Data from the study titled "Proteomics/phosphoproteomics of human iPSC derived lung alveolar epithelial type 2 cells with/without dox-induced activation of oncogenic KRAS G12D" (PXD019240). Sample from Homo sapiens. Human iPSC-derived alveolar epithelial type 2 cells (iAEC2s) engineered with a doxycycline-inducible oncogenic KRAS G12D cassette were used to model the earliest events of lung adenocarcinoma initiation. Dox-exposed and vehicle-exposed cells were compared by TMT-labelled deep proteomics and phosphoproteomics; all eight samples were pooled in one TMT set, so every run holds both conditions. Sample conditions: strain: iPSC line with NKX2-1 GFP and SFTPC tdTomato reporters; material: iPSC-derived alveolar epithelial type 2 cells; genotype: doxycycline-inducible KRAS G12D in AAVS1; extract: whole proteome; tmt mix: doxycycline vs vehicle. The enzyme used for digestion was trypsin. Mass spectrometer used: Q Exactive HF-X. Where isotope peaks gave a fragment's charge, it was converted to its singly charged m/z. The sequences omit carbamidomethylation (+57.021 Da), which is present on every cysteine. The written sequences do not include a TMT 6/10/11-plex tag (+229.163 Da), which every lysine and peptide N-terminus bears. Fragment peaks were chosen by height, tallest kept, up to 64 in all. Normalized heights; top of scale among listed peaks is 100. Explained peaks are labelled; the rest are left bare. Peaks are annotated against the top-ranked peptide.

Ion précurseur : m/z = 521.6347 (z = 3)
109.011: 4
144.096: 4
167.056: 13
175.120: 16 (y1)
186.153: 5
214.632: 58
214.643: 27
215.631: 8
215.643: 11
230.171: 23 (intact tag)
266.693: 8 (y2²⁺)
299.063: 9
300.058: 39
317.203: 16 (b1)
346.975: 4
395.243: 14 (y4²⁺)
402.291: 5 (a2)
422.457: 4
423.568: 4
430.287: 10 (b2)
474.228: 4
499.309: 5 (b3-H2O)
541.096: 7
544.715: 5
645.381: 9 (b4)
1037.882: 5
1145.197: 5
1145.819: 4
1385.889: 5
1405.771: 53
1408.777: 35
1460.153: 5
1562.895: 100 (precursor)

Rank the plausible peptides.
{"SISQEQEKR": "99%"}

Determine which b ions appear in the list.
b1, b2 and b4.

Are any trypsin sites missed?
Missed after K8; count 1.